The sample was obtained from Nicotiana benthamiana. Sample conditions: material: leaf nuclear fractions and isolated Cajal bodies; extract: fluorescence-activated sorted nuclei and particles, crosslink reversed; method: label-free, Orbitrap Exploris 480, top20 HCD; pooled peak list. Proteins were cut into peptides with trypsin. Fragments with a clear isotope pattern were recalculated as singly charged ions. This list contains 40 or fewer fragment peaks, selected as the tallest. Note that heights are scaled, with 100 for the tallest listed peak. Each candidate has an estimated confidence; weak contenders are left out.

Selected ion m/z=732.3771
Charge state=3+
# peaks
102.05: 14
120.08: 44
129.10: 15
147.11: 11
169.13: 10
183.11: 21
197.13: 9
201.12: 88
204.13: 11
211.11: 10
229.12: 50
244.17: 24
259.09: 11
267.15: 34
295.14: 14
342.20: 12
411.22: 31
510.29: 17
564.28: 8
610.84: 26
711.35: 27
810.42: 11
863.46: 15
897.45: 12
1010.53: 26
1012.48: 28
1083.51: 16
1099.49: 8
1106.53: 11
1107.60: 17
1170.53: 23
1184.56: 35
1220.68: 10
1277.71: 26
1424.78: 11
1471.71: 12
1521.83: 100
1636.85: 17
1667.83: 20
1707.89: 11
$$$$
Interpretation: DILSVPVSTVTADSVFC[Carbamidomethyl]TVGK
Reliability: almost certain
Precursor mass error: -4.4 ppm
Intensity explained: 53%
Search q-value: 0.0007
Order not fixed by the main ion series: D1-I2, S4-V5, P6-V7, S8-V10, C17-V19
Ion assignments: immonium F = 120.08 | y1-H2O = 129.10 | y1 = 147.11 | int VP-CO = 169.13 | int VP = 197.13 | a2 = 201.12 | y2 = 204.13 | b2-H2O = 211.11 | b2 = 229.12 | b3 = 342.20 | b4-H2O = 411.22 | b5-H2O = 510.29 | y5 = 564.28 | y6 = 711.35 | y7 = 810.42 | y8 = 897.45 | y9 = 1012.48 | y10 = 1083.51 | y11 = 1184.56 | y14 = 1471.71 | y16 = 1667.83